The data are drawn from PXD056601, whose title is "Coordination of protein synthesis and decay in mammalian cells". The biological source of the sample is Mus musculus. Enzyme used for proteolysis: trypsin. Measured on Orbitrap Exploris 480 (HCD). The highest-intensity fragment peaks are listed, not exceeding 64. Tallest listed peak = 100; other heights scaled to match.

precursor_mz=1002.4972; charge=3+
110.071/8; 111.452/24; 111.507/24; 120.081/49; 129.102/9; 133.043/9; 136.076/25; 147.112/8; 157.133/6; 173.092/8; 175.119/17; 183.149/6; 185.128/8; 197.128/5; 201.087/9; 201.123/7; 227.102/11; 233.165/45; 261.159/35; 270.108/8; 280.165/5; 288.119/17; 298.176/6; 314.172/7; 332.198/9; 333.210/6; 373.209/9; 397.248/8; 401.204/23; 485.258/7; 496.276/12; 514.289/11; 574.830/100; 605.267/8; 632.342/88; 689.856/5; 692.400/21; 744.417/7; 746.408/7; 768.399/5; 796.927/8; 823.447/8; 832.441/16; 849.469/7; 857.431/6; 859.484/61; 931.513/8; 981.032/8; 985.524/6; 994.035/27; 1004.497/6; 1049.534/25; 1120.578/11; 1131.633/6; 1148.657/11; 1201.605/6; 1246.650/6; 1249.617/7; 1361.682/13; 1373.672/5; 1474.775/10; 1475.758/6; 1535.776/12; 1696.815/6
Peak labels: y1 = 147.112 | y3 = 333.210 | y4 = 496.276 | y5^2 = 298.176 | y6 = 692.400 | y7 = 823.447 | y9 = 1049.534 | y10 = 1120.578 | y11 = 1249.617 | b2 = 261.159 | b3 = 332.198 | y1-18 = 129.102 | a2 = 233.165 | LEA internal = 314.172 | H immonium = 110.071 | F immonium = 120.081 | Y immonium = 136.076
Candidate: FLATGDFGGNLHIWNLEAPEMPVYSVK (90%)
PTMs: none; Elemental formula: C140H205N33O39S; Theoretical neutral mass: 3004.4793 Da; Mass error: -3.2 ppm; Backbone bonds with an ion: 11 of 26; Order not shown by the fragments: F1-L2, T4-L16, P19-E20, S25-V26